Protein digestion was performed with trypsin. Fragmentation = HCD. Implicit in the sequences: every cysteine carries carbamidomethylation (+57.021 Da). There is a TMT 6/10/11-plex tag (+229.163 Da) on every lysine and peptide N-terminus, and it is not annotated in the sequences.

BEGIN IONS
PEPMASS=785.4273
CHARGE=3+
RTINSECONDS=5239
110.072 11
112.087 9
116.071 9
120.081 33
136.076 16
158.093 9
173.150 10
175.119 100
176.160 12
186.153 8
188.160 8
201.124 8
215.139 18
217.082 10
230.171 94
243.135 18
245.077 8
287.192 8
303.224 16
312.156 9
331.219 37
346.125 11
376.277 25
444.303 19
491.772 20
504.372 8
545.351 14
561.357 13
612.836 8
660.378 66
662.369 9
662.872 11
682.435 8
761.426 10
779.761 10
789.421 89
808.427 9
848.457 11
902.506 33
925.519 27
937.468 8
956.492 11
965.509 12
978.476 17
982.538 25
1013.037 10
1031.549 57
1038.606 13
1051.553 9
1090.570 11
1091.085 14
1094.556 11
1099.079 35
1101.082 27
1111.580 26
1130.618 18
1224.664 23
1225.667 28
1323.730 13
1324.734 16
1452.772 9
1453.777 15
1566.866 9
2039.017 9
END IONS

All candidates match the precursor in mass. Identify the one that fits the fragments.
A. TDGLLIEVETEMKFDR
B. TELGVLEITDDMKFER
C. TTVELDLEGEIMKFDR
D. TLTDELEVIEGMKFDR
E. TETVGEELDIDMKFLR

D. The number of matched b and y ions is 4 for A, 3 for B, 9 for C, 18 for D and 5 for E.

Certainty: 99%
Fragment assignments: Imm-R-NH3 (112.087); Imm-F (120.081); y1-NH3 (158.093); y1 (175.119); int. LT (215.139); int. TD (217.082); intact tag (230.171); int. EL (243.135); int. DE (245.077); a1 (303.224); b1 (331.219); int. TDE (346.125); b2 (444.303); y6 2+ (491.772); b3 (545.351); y8 2+ (612.836); b4 (660.378); y9 2+ (662.369); y9 2+ isotope (662.872); a5 (761.426); precursor-NH3 3+ (779.761); b5 (789.421); b6 (902.506); y5 (925.519); y6-NH3 (965.509); y6 (982.538); b7 (1031.549); y7-NH3 (1094.556); y7 (1111.580); b8 (1130.618); y8 (1224.664); y8 isotope (1225.667); y9 (1323.730); y9 isotope (1324.734); y10 (1452.772); y10 isotope (1453.777)